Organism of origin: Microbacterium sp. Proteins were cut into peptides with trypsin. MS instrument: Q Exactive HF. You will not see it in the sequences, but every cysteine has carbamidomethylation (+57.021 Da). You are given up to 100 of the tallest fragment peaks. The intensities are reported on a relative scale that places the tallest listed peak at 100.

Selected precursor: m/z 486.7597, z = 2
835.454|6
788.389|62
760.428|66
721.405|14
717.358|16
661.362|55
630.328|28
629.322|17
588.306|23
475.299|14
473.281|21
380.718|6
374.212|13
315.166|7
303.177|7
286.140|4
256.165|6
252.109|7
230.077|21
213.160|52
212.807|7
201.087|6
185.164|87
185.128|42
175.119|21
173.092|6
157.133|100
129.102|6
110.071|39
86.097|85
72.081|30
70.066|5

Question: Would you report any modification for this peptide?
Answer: The answer is no.

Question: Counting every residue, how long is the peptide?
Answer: 10 residues in total.

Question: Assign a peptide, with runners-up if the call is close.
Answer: AIAEDVAAGR, secure, 99%

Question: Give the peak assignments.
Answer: 175.119: y1, 303.177: y3, 374.212: y4, 473.281: y5, 588.306: y6, 717.358: y7, 788.389: y8, 185.128: b2, 256.165: b3, 157.133: a2, 173.092: int(AE-CO), 201.087: int(AE), 286.140: int(DVA), 72.081: immonium V, 86.097: immonium L/I